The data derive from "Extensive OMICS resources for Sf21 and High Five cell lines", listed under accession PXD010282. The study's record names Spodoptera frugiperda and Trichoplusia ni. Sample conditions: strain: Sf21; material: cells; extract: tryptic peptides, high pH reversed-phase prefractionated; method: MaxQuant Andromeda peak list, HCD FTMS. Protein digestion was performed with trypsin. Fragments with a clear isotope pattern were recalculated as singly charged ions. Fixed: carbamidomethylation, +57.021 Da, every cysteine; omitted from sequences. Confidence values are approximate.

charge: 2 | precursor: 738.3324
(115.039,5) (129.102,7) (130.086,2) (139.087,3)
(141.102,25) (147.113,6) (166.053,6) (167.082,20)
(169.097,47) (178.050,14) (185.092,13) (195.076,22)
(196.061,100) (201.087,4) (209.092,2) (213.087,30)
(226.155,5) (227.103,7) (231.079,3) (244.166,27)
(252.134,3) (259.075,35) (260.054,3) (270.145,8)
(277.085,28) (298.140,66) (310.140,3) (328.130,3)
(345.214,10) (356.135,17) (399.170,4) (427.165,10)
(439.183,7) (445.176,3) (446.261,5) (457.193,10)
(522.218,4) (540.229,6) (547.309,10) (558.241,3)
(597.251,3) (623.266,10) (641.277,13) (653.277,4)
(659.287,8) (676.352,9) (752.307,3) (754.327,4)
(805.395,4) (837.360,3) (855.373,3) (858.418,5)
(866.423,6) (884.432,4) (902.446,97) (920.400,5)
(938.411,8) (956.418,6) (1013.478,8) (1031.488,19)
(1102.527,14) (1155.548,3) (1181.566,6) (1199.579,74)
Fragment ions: 147.113 -> y1, 244.166 -> y2, 345.214 -> y3, 446.261 -> y4, 547.309 -> y5, 676.352 -> y6, 805.395 -> y7, 902.446 -> y8, 1031.488 -> y9, 1102.527 -> y10, 1199.579 -> y11, 277.085 -> b2, 445.176 -> b4, 129.102 -> y1-18, 130.086 -> y1-17, 226.155 -> y2-18, 884.432 -> y8-18, 1013.478 -> y9-18, 1181.566 -> y11-18, 213.087 -> b2-64, 259.075 -> b2-18, 310.140 -> b3-64, 427.165 -> b4-18, 141.102 -> internal PA-28, 169.097 -> internal PA, 201.087 -> internal AE, 209.092 -> internal EP-18, 227.103 -> internal EP, 298.140 -> internal PAE, 457.193 -> internal PEET, 558.241 -> internal PEETT, 653.277 -> internal PAEPEE, 659.287 -> internal PEETTT
Peptide: EM[Oxidation]PAEPEETTTPK
Confidence: near certain, 99%
Also possible: none found
Formula: C61H98N14O26S | Calculated monoisotopic mass: 1474.6497 Da | Intensity explained: 65% | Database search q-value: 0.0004 | From protein: Hemolin (LOC118275461, A0A9R0EXC1) | Species: Spodoptera frugiperda | Order taken from the database: E1-M2